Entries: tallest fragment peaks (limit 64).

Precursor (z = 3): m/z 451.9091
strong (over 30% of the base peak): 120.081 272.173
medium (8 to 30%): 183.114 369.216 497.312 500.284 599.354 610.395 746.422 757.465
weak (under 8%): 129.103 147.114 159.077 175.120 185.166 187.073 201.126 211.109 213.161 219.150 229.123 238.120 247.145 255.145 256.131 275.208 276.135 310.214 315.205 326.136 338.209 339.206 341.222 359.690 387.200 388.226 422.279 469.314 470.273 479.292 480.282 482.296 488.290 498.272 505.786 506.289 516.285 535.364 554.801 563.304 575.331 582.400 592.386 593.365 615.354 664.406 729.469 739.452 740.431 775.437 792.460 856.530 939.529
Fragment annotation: y1 (147.114), y2 (275.208), y3 (422.279), y4 (535.364), y5 (664.406), y6 (792.460), y7 (939.529), y7^2 (470.273), y8^2 (505.786), y9^2 (563.304), b2 (229.123), y1-18 (129.103), y6-17 (775.437), y6-17^2 (388.226), y9-17^2 (554.801), b2-18 (211.109), b3-18 (326.136), a2 (201.126), imm F (120.081), y8^2 iso1 (506.289)
Candidate: EVDAFQELFKK
Confidence in the match: 0.99
Also possible: none
Modifications: none
Molecular formula: C63H96N14O19
Calculated mass: 1352.6976 Da
Matched intensity: 23%
Backbone bonds with an ion: 9 of 10
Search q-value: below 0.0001
Protein: Uncharacterized protein (DEACI_0770, A0A8S0XBU8)
Protein positions: 47-57
Apparently also in the isolation window: KLPSALFVIDPR/3 at m/z 452.61, with y1 (175.120), y2 (272.173), y3 (387.200), b5 (497.312), y4 (500.284), y5 (599.354), b6 (610.395), y6 (746.422), b7 (757.465), b8 (856.530)

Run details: Sample origin: Acididesulfobacillus acetoxydans. Sample conditions: strain: DSM 29876; material: cells; medium: anoxic basal medium with glycerol and yeast extract; time: mid-exponential phase; treatment: nitrate as electron acceptor (20 mM nitrate). Digestion protease: trypsin. Instrument used: Orbitrap Exploris 480. Fragmentation used: HCD.